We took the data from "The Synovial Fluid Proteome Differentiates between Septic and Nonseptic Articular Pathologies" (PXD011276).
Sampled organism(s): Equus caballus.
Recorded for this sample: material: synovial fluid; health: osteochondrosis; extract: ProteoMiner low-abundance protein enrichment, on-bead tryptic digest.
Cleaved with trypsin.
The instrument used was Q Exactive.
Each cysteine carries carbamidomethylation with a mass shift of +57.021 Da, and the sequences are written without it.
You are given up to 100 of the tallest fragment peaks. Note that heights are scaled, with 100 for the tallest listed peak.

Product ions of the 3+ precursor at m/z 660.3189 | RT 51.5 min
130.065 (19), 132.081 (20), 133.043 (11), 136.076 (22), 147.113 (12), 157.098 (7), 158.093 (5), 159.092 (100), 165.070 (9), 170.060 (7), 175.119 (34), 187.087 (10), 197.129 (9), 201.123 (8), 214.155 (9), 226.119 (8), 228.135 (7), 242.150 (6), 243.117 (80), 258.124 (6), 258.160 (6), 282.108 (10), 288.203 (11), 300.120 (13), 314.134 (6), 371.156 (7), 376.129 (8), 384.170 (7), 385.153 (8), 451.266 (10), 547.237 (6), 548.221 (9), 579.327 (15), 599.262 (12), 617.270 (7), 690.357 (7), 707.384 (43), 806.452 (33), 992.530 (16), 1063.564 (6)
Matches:
1) QICTNPSDAWVQQYIR	very high
PTMs: only the fixed ones
Monoisotopic mass: 1977.9367 Da
Mass error: -0.9 ppm
Intensity explained: 66%
Bond coverage: 10 of 15
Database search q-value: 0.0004
Precursor neutral mass: 1977.935 Da
Fragment assignments: immonium C(cam) 133.043, immonium Y 136.076, y1-NH3 158.093, immonium W 159.092, y1 175.119, a2 214.155, int(VQ) 228.135, b2 242.150, int(AW) 258.124, int(PSD-H2O) 282.108, y2 288.203, int(PSD) 300.120, int(PSDA) 371.156, int(CTN) 376.129, b3-H2O 384.170, b3-NH3 385.153, y3 451.266, y4 579.327, b5-H2O 599.262, b5 617.270, y5-NH3 690.357, y5 707.384, y6 806.452, y7 992.530, y8 1063.564